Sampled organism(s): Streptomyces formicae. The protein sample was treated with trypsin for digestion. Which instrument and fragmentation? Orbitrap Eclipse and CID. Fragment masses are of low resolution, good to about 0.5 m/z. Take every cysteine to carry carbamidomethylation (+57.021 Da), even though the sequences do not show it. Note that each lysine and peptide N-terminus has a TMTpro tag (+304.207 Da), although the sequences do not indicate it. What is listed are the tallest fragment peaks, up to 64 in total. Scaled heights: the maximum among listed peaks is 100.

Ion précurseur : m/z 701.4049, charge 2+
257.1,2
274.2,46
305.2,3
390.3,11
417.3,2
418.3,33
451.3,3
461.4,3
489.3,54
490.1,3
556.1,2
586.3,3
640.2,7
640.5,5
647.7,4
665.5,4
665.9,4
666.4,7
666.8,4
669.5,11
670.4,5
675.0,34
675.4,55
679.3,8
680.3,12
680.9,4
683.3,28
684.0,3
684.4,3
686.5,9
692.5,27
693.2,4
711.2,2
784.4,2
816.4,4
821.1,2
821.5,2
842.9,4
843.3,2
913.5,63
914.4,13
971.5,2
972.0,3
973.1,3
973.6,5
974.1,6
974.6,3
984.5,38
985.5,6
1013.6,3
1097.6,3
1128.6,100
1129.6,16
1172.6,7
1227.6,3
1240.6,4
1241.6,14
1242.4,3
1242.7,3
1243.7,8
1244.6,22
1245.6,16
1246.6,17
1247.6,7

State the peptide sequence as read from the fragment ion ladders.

For the precursor at m/z 701.4049 in charge state 2+, the neutral mass is 1400.795 Da.

y ions in order from the C-terminus, measured from water plus a proton (19.018):
y2 274.2: +255.2 = possibly R + V
y? 816.4: +542.2 = a gap that this step does not resolve
y? 913.5: +97.1 = P
y? 984.5: +71.0 = A
MH+ minus the last y ion: 417.3 = L/I with the terminal +304.21

b ions in order from the N-terminus, measured from a proton (1.007):
b1 418.3: +417.3 = L/I with the terminal +304.21
b2 489.3: +71.0 = A
b3 586.3: +97.0 = P
b4 683.3: +97.0 = P
b5 784.4: +101.1 = T
b? 1013.6: +229.2 = possibly D + N, or Q + T
b? 1128.6: +115.0 = D
b? 1227.6: +99.0 = V
Remainder from the last b ion to MH+ minus water: 156.2 = R

Putting the steps together: LAPPT(229.2 Da)DVR. This is not a full sequence. I and L are not distinguished.

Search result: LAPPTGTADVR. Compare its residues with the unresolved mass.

GTA accounts for the 229.2 gap (calc. 229.106).
The whole peptide comes to 1400.795 Da, against 1400.795 measured.

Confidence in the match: near certain
Matched peaks: 257.1 [y2-NH3+] | 274.2 [y2+] | 390.3 [a1+] | 418.3 [b1+] | 461.4 [a2+] | 489.3 [b2+] | 490.1 [b2+ isotope] | 586.3 [b3+] | 665.5 [b4-H2O+] | 683.3 [b4+] | 692.5 [p-H2O++] | 784.4 [b5+] | 816.4 [y8+] | 913.5 [y9+] | 914.4 [y9+ isotope] | 984.5 [y10+] | 985.5 [y10+ isotope] | 1013.6 [b8+] | 1128.6 [b9+] | 1129.6 [b9+ isotope] | 1227.6 [b10+]